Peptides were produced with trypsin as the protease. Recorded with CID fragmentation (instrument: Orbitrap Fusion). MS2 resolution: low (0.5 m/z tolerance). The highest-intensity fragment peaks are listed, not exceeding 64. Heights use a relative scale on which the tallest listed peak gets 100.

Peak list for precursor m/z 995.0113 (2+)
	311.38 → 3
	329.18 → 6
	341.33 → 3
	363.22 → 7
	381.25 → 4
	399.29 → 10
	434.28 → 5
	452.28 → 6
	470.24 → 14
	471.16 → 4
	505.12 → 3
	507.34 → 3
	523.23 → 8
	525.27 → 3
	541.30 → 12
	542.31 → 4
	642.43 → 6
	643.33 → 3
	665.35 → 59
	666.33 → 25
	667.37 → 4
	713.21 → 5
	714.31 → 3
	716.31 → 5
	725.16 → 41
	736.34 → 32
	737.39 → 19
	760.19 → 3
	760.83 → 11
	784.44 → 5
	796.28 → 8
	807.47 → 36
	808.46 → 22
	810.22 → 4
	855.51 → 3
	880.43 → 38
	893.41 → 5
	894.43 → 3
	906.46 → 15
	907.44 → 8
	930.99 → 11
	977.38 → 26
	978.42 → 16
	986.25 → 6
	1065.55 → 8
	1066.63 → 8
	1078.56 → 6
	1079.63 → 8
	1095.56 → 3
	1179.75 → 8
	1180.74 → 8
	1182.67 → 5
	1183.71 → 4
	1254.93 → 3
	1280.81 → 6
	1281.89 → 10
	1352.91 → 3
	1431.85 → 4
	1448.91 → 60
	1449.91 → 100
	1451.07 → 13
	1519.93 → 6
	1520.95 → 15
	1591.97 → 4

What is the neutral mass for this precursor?
First m/z − 1.00728, then × 2: 1988.008 Da.

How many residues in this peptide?
Residue count: 20.

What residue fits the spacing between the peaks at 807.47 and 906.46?
The residue mass of valine (V) is 99.07, which matches the gap of 98.99.

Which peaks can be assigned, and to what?
665.35 -> y_5, 736.34 -> y_6 +A, 807.47 -> y_7 +A, 906.46 -> y_8 +V, 977.38 -> y_9 +A, 1078.56 -> y_10 +T, 1179.75 -> y_11 +T, 1280.81 -> y_12 +T, 1448.91 -> y_14 +PA, 725.16 -> y_14²⁺, 1519.93 -> y_15 +A, 760.83 -> y_15²⁺, 796.28 -> y_16²⁺ +A, 880.43 -> y_18²⁺ +PA, 930.99 -> y_19²⁺ +T, 399.29 -> b_4, 470.24 -> b_5 +A, 541.30 -> b_6 +A, 1182.67 -> b_13, 381.25 -> b_4-H2O, 452.28 -> b_5-H2O, 523.23 -> b_6-H2O, 893.41 -> b_10-H2O, 1065.55 -> b_12-H2O, 986.25 -> prec-H2O²⁺, 471.16 -> b_5 13C, 542.31 -> b_6 13C, 666.33 -> y_5 13C, 737.39 -> y_6 13C, 808.46 -> y_7 13C, 894.43 -> b_10-H2O 13C, 907.44 -> y_8 13C, 978.42 -> y_9 13C, 1183.71 -> b_13 13C

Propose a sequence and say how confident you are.
[Acetyl]-STPAAAPATTTAVAAPQQHR (99%)

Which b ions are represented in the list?
b4, b5, b6 and b13.